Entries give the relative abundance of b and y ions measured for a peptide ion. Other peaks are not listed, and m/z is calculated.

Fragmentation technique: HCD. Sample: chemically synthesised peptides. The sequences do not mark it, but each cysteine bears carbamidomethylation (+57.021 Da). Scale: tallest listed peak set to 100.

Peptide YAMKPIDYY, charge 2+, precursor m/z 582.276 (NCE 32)
182.081:100.0 y1
235.108:62.0 b2
819.407:45.0 b7
670.308:39.0 y5
345.145:29.0 y2
929.444:14.0 y7
366.148:12.0 b3
798.403:11.0 y6
494.243:10.0 b4
982.470:10.0 b8
1000.481:8.0 y8
410.207:6.0 b7^2+
704.380:6.0 b6
591.296:4.0 b5
460.171:3.0 y3

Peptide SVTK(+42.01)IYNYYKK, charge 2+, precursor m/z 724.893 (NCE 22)
631.843:100.0 y9^2+
715.377:51.0 y5
878.441:31.0 y6
991.525:24.0 y7
147.113:22.0 y1
581.319:19.0 y8^2+
1174.578:9.0 b9
1161.630:8.0 y8
1262.678:8.0 y9
275.208:6.0 y2
458.261:6.0 b4
187.108:5.0 b2

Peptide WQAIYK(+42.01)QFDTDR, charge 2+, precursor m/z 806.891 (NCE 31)
1298.638:100.0 y10
1114.516:93.0 y8
315.145:69.0 b2
386.182:65.0 b3
1227.600:44.0 y9
951.453:43.0 y7
391.194:41.0 y3
781.348:33.0 y6
175.119:32.0 y1
506.221:18.0 y4
653.289:18.0 y5
290.146:5.0 y2
1426.696:4.0 y11
557.762:3.0 y8^2+

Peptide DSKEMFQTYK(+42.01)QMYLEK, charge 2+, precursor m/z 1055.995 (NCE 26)
998.481:100.0 y15^2+
1245.618:78.0 y9
1373.677:77.0 y10
1520.745:60.0 y11
1144.571:56.0 y8
981.507:54.0 y7
460.204:45.0 b4
389.239:43.0 y3
552.303:42.0 y4
954.965:37.0 y14^2+
276.155:35.0 y2
591.244:33.0 b5
738.313:20.0 b6
1651.786:20.0 y12
683.343:14.0 y5
714.827:14.0 b11^2+
811.402:14.0 y6
866.371:13.0 b7
1130.482:12.0 b9

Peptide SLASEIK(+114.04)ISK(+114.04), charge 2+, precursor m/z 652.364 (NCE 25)
348.188:100.0 y2
1103.605:96.0 y8
703.410:85.0 y4
1032.568:85.0 y7
201.123:80.0 b2
816.494:67.0 y5
552.306:63.0 y8^2+
461.272:58.0 y3
261.156:55.0 y1
956.541:49.0 b8
272.160:44.0 b3
843.457:42.0 b7
945.536:35.0 y6
488.235:25.0 b5
1043.573:25.0 b9
601.319:20.0 b6
359.193:14.0 b4
516.788:10.0 y7^2+
608.848:6.0 y9^2+
473.272:4.0 y6^2+

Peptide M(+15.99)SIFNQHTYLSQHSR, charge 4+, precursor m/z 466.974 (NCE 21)
506.580:100.0 y12^3+
544.274:38.7 y13^3+
457.557:29.0 y11^3+
573.285:25.8 y14^3+
759.366:16.1 y12^2+
235.075:12.9 b2
496.251:12.9 y8^2+
348.159:9.7 b3
685.832:9.7 y11^2+
399.210:6.5 y3
564.781:6.5 y9^2+
262.151:3.2 y2
445.728:3.2 y7^2+
614.300:3.2 y5

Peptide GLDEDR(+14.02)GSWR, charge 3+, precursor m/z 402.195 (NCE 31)
517.736:100.0 y8^2+
460.223:28.0 y7^2+
395.701:16.0 y6^2+
338.188:15.0 y5^2+
505.252:9.0 y4
175.119:7.0 y1
171.113:6.0 b2
448.230:2.0 y3
361.198:1.0 y2

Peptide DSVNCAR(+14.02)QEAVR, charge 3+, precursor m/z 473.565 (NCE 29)
559.280:100.0 y9^2+
608.814:47.0 y10^2+
502.259:17.0 y8^2+
422.243:8.0 y7^2+
203.066:7.0 b2
474.267:6.0 y4
175.119:4.0 y1
652.330:4.0 y11^2+
345.224:3.0 y3
386.725:3.0 y6^2+
602.326:2.0 y5

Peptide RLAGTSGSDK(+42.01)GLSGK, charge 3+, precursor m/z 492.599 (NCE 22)
461.272:100.0 y5
291.166:70.0 y3
586.331:47.0 b6
643.352:47.0 b7
746.404:47.0 y7
499.299:40.0 b5
417.222:39.0 y8^2+
631.377:38.0 y6
445.733:36.0 y9^2+
833.436:33.0 y8
489.249:31.0 y10^2+
204.134:30.0 y2
890.458:25.0 y9
316.192:23.0 y6^2+
536.773:23.0 b11^2+
636.831:21.0 b13^2+
373.706:20.0 y7^2+
593.315:20.0 b12^2+
508.262:18.0 b10^2+
1072.538:15.0 b11
404.250:14.0 y4
730.384:14.0 b8
365.696:12.0 b8^2+
845.411:12.0 b9
398.251:10.0 b4
147.113:9.0 y1
322.180:8.0 b7^2+
341.230:7.0 b3
423.209:6.0 b9^2+
977.490:6.0 y10
293.669:3.0 b6^2+
270.192:2.0 b2